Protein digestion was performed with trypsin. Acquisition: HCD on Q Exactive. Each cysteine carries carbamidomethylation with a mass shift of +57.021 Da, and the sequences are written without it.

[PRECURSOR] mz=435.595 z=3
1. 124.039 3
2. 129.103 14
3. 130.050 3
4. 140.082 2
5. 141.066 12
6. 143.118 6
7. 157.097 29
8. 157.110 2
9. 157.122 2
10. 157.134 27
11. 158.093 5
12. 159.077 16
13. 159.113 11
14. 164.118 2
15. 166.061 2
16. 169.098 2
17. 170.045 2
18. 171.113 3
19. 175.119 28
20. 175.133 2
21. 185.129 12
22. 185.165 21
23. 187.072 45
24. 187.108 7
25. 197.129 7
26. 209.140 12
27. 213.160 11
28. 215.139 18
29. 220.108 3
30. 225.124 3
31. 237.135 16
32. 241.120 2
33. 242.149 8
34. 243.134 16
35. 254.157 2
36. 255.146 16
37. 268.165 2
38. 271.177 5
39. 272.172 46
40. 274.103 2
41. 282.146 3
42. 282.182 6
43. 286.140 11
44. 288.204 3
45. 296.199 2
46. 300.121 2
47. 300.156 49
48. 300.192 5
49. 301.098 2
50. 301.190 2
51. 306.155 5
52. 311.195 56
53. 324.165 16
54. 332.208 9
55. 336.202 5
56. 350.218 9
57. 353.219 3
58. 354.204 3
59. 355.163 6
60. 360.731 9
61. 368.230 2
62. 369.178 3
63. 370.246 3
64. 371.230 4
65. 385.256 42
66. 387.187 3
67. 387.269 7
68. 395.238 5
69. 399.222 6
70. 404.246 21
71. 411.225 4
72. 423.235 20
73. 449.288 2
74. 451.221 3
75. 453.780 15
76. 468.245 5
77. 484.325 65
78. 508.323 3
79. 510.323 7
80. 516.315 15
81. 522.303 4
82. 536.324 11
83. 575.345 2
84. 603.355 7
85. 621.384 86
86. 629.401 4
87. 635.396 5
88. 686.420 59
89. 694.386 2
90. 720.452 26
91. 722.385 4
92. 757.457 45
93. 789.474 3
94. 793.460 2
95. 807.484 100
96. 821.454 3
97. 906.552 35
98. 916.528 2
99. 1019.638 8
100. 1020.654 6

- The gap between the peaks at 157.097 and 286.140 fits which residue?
  The distance between the peaks is 129.043, which fits the residue mass of glutamate (E), 129.043.

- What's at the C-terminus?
  Arginine, i.e. R.

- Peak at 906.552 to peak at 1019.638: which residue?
  The match is leucine or isoleucine (L/I): gap 113.086, residue mass 113.084.

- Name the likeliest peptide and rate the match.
  VGELVSVHVIPR 0.99

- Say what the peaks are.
  129.103  a2
157.097  b2
157.110  y1-H2O
158.093  y1-NH3
159.077  internal-GE-CO
159.113  internal-VS-CO
169.098  internal-VS-H2O
175.119  y1
185.165  internal-LV-CO
187.072  internal-GE
187.108  internal-VS
209.140  internal-VH-CO
213.160  internal-LV
215.139  internal-EL-CO
225.124  internal-EL-H2O
237.135  internal-VH
243.134  internal-EL
255.146  y2-NH3
272.172  y2
282.146  internal-GEL-H2O
282.182  internal-LVS-H2O
286.140  b3
300.156  internal-GEL
300.192  internal-LVS
306.155  internal-SVH-H2O
311.195  y5++
324.165  internal-SVH
336.202  internal-VHV
350.218  internal-HVI
360.731  y6++
368.230  y3-NH3
371.230  a4
385.256  y3
395.238  y7-H2O++
399.222  b4
404.246  y7++
423.235  internal-VSVH
449.288  internal-VHVI
453.780  y8++
484.325  y4
510.323  y9++
603.355  y11++
621.384  y5
720.452  y6
789.474  y7-H2O
793.460  a8
807.484  y7
821.454  b8
906.552  y8
1019.638  y9

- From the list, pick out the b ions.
  b2, b3, b4 and b8.

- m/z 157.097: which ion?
  m/z 157.097: b2, the first 2 residues (VG), charge 1+.

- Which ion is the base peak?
  The peak at m/z 807.484 is the ion y7, which here means the last 7 residues (SVHVIPR), charge 1+.

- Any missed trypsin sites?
  No missed cleavages.